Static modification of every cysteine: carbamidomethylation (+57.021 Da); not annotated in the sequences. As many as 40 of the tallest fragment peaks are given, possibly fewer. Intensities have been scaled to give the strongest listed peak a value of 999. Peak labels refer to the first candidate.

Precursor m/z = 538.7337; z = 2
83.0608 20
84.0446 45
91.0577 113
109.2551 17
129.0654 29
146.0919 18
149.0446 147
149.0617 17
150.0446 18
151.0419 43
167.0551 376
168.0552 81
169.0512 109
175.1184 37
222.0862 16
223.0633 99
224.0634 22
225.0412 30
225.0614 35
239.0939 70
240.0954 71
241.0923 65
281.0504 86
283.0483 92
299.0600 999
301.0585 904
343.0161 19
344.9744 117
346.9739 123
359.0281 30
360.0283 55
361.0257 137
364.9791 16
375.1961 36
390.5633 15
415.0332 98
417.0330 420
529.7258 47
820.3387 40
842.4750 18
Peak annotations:
175.1184,y1
375.1961,y3
820.3387,y7
240.0954,b2-NH3
529.7258,prec-H2O++
84.0446,immonium E-H2O
Sequence: QQSDQDAER (0.90)
PTMs: none | Calculated monoisotopic mass: 1075.4530 Da | Matched intensity: 6% | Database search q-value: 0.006 | Protein match: Plectin (Plec, P30427) | Position in protein: 2579-2587 | Taxon: Rattus norvegicus | Stretches of unproven order: S3-D6, A7-E8

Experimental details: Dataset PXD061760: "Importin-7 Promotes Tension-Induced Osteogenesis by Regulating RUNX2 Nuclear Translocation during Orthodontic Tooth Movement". The sample material stems from Rattus norvegicus. Experimental condition: material: bone marrow mesenchymal stem cells (lysate); pull-down: anti-IPO7 antibody; extract: immunoprecipitate. The peptides come from proteins digested with trypsin. Which instrument? Q Exactive. Peaks come from MaxQuant's processed lists, in which most multiply charged fragments are given as 1+.